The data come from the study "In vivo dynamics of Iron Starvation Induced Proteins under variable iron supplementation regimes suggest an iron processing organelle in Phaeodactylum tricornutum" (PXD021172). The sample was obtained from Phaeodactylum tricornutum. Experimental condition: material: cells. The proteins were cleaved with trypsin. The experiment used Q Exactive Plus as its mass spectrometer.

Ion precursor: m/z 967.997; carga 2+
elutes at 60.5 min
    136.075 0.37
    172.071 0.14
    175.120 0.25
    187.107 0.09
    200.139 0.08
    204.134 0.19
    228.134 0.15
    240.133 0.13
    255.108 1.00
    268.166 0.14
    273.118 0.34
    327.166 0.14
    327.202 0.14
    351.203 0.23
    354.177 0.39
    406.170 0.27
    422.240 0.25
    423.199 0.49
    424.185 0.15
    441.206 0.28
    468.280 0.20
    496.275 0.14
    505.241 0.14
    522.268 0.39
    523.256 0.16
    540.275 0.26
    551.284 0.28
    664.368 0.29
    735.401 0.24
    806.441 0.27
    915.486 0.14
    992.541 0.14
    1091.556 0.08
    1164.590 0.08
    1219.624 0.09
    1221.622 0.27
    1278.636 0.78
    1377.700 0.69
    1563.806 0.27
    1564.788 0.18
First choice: NGTVSVVGGGDSVAALEAFGK
Posterior probability: 0.99
Elemental formula: C83H135N23O30
Bond coverage: 15 of 20
Organism: Phaeodactylum tricornutum
Neutral mass: 1933.979 Da
Residues whose order the peaks leave open: N1-G2, S5-V6, G10-D11, S12-V13, G20-K21
What each peak is:
204.13 → y2
351.20 → y3
422.24 → y4
551.28 → y5
664.37 → y6
735.40 → y7
806.44 → y8
992.54 → y10
1164.59 → y12
1221.62 → y13
1278.64 → y14
1377.70 → y15
1563.81 → y17
172.07 → b2
273.12 → b3
187.11 → y2-NH3
255.11 → b3-H2O
354.18 → b4-H2O
441.21 → b5-H2O
540.28 → b6-H2O